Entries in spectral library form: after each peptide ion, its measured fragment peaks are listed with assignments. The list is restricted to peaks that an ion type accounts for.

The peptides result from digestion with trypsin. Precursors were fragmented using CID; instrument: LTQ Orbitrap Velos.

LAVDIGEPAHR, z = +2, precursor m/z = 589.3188
1003.520 : 9% "b10"; 993.511 : 6% "y9"; 894.441 : 25% "y8"; 866.463 : 2% "b9"; 779.414 : 30% "y7"
698.371 : 25% "b7"; 680.359 : 4% "b7-H2O"; 670.377 : 3% "a7"; 666.331 : 100% "y6"; 648.321 : 2% "y6-H2O"
609.310 : 15% "y5"; 580.313 : 3% "precursor-H2O++"; 569.331 : 7% "b6"; 541.332 : 1% "a6"; 532.777 : 11% "y10++"
512.307 : 29% "b5"; 497.259 : 58% "y9++"; 494.298 : 3% "b5-H2O"; 488.254 : 3% "y9-H2O++"; 484.314 : 14% "a5"
480.267 : 73% "y4"; 447.724 : 15% "y8++"; 415.180 : 1% "int. DIGE"; 399.223 : 31% "b4"; 390.212 : 7% "y7++"
383.213 : 1% "y3"; 381.214 : 2% "b4-H2O"; 371.228 : 3% "a4"; 312.178 : 5% "y2"; 300.155 : 1% "int. IGE"
286.139 : 3% "int. AVD"; 284.197 : 4% "b3"; 185.128 : 3% "b2"; 175.119 : 2% "y1"; 157.133 : 1% "a2"
Match probability: 99%